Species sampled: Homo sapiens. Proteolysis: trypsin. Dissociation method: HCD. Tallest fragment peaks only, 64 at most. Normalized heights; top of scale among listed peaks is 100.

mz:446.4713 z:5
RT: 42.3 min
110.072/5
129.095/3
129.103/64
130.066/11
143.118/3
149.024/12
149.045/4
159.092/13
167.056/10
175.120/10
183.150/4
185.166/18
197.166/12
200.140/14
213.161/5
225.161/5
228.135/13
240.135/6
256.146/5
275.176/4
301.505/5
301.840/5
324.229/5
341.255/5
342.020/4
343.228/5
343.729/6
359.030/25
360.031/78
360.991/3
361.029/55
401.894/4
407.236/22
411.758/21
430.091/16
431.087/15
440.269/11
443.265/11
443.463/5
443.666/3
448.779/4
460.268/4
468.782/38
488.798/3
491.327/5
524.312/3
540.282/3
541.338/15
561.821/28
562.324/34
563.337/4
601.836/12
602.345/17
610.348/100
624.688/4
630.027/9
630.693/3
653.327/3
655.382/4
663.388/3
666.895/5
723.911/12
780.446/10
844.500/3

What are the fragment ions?
175.120: y1 +R, 343.228: y5^2+, 411.758: y6^2+ +H, 468.782: y7^2+ +N, 561.821: y8^2+ +W, 610.348: y9^2+ +P, 407.236: y9^3+, 666.895: y10^2+ +I, 723.911: y11^2+ +N, 780.446: y12^2+ +L, 844.500: y13^2+ +K, 563.337: y13^3+, 630.027: y15^3+ +AE, 341.255: b3 +KLV, 541.338: b5 +AE, 448.779: b8^2+ +KLN, 460.268: y7-NH3^2+, 601.836: y9-NH3^2+, 225.161: b2-NH3, 324.229: b3-NH3, 524.312: b5-NH3, 440.269: b8-NH3^2+, 185.166: int LV-CO, 200.140: int LN-CO, 213.161: int LV, 228.135: int LN, 110.072: H immonium, 159.092: W immonium, 562.324: y8^2+ 13C

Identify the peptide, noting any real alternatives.
KLVAEKLNIPWNHIRLQR
Probability: 0.99
Not ruled out: nothing close

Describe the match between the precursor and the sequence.
The theoretical value, m/z 446.4686, yields a relative error of +6.1 ppm.

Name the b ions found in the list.
b3, b5 and b8.

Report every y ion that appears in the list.
y1, y5, y6, y7, y8, y9, y10, y11, y12, y13 and y15.

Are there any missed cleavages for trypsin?
Yes; the enzyme missed 3, after K1, K6 and R15.